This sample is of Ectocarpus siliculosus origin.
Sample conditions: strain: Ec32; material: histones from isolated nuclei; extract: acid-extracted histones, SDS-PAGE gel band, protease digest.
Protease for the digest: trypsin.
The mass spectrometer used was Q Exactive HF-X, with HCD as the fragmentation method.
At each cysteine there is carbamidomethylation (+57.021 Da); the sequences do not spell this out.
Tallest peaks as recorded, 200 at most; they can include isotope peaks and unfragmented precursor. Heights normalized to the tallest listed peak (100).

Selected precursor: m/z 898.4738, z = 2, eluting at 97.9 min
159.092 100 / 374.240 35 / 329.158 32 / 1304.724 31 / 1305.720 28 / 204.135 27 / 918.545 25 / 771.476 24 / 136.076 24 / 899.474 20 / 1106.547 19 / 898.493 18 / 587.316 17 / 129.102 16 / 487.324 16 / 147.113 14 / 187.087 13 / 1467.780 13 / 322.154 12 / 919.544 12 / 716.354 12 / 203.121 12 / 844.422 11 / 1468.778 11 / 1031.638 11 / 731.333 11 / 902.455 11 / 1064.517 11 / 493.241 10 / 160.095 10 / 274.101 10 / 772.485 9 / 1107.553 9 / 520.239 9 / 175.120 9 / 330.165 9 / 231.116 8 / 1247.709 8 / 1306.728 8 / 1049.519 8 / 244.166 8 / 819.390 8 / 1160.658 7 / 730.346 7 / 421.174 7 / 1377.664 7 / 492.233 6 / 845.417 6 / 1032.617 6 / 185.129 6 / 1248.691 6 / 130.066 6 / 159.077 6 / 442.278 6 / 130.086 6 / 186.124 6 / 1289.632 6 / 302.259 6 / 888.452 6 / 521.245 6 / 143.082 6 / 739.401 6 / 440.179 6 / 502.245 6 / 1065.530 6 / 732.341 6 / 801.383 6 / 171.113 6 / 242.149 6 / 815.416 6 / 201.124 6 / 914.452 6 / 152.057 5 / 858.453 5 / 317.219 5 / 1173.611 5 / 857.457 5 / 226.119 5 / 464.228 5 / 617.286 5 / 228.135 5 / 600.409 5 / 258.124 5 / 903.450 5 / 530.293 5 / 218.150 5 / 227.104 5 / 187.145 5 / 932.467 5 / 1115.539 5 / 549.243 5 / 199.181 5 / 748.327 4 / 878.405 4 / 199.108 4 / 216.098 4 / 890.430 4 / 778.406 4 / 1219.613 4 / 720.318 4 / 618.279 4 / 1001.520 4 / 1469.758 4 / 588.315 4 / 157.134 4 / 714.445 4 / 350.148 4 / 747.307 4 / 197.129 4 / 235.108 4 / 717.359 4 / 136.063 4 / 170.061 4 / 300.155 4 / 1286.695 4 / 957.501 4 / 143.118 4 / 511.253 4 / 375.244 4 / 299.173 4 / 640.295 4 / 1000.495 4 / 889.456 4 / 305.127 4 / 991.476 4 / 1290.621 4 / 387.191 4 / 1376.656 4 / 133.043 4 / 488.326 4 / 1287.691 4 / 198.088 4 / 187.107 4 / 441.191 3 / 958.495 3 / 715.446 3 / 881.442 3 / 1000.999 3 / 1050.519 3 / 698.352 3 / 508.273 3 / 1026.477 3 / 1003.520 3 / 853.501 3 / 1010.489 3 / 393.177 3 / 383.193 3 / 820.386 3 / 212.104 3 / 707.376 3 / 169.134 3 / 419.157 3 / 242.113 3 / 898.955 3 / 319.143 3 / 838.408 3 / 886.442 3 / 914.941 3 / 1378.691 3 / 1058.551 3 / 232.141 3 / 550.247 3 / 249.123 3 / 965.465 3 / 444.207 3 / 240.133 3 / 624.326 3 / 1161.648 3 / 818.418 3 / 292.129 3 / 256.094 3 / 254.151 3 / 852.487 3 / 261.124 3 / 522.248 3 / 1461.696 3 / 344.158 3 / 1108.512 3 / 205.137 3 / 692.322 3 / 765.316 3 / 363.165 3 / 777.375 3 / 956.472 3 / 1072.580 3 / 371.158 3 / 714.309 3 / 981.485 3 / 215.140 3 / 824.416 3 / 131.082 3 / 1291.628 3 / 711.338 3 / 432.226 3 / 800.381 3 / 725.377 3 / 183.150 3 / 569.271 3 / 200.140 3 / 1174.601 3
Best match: AAWYGSELFGNIIGLGK
Certainty: 99%
Modifications: none | Chemical formula: C85H126N20O23 | Share of listed intensity explained: 46% | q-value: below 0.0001 | Protein's organism: Ectocarpus siliculosus | Precursor neutral mass: 1794.933 Da | Residues whose order the peaks leave open: none
Peak assignments: 129.10 [y_1-H2O], 130.09 [y_1-NH3], 136.08 [imm Y], 143.08 [b_2], 143.12 [int(IG-CO)], 147.11 [y_1], 159.09 [imm W], 160.10 [imm W isotope], 171.11 [int(IG)], 186.12 [y_2-H2O], 187.11 [y_2-NH3], 200.14 [int(NI-CO)], 204.14 [y_2], 205.14 [y_2 isotope], 228.14 [int(NI)], 258.12 [int(AW)], 317.22 [y_3], 319.14 [int(FGN)], 322.15 [int(WY-CO)], 329.16 [b_3], 330.17 [int(SEL)], 350.15 [int(WY)], 374.24 [y_4], 375.24 [y_4 isotope], 387.19 [int(GSEL)], 432.23 [int(LFGN)], 464.23 [a_4], 487.32 [y_5], 488.33 [y_5 isotope], 492.23 [b_4], 549.24 [b_5], 550.25 [b_5 isotope], 600.41 [y_6], 618.28 [b_6-H2O], 714.45 [y_7], 715.45 [y_7 isotope], 725.38 [y_14-H2O++], 747.31 [b_7-H2O], 765.32 [b_7], 771.48 [y_8], 772.49 [y_8 isotope], 818.42 [y_15-H2O++], 878.41 [b_8], 918.55 [y_9], 919.54 [y_9 isotope], 1031.64 [y_10], 1160.66 [y_11], 1247.71 [y_12], 1286.70 [y_13-H2O], 1287.69 [y_13-H2O isotope], 1304.72 [y_13], 1305.72 [y_13 isotope], 1306.73 [y_13 2nd isotope], 1461.70 [b_14-H2O], 1467.78 [y_14], 1468.78 [y_14 isotope]